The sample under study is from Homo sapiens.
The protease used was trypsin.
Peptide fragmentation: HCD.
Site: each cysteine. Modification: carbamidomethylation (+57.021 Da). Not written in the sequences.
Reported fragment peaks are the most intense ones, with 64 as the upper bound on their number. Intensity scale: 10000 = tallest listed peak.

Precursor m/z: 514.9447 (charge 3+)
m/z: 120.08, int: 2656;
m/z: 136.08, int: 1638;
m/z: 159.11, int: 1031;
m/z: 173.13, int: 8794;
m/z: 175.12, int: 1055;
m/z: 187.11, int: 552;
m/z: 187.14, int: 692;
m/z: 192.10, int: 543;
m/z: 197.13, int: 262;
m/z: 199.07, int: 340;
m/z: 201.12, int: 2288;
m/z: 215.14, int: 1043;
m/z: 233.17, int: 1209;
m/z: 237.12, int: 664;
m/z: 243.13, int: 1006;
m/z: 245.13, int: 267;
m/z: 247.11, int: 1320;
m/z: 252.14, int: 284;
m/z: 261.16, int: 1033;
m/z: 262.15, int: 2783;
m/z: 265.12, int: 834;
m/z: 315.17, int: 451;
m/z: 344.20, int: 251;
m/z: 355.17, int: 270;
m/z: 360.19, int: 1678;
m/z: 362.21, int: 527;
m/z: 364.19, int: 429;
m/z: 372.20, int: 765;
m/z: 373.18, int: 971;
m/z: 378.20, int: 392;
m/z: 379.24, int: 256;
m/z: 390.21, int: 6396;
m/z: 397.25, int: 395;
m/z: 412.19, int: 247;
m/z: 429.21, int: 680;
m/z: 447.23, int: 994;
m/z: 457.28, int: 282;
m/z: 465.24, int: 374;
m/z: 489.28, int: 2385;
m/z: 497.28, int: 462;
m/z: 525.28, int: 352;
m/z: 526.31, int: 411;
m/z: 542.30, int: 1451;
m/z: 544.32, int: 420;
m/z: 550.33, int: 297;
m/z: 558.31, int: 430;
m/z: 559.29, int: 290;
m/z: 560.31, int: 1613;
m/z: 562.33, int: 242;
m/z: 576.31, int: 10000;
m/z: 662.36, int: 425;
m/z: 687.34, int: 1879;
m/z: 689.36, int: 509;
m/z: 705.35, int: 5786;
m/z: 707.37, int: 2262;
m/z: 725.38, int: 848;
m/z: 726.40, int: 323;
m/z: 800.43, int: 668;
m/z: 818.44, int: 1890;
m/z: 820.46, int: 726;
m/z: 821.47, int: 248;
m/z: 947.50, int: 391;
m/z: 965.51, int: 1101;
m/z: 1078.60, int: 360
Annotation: 175.12 y1 +R | 262.15 y2 +S | 390.21 y3 +Q | 489.28 y4 +V | 576.31 y5 +S | 705.35 y6 +E | 818.44 y7 +L | 965.51 y8 +F | 1078.60 y9 +L | 201.12 b2 +SL | 364.19 b3 +Y | 465.24 b4 +T | 725.38 b6 +LF | 245.13 y2-NH3 | 372.20 y3-H2O | 373.18 y3-NH3 | 558.31 y5-H2O | 687.34 y6-H2O | 800.43 y7-H2O | 947.50 y8-H2O | 447.23 b4-H2O | 560.31 b5-H2O | 707.37 b6-H2O | 820.46 b7-H2O | 173.13 a2 | 159.11 int SV-CO | 187.11 int SV | 187.14 int TL-CO | 197.13 int TL-H2O | 215.14 int TL | 233.17 int LF-CO | 237.12 int YT-CO | 243.13 int LE | 247.11 int YT-H2O | 261.16 int LF | 265.12 int YT | 315.17 int SVQ | 344.20 int TLF-H2O | 360.19 int LYT-H2O | 362.21 int TLF | 378.20 int LYT | 525.28 int YTLF | 120.08 imm F | 136.08 imm Y
Proposed peptide: SLYTLFLESVQSR [99%]
Mods: none
Molecular formula: C70H111N17O22
Precursor error: +2.1 ppm
Share of listed intensity explained: 90%
Bonds covered: 11 of 12
From protein: Gamma-tubulin complex component 5 (TUBGCP5, Q96RT8)
Position in protein: 591-603
Organism: Homo sapiens
Residues whose order the peaks leave open: S1-L2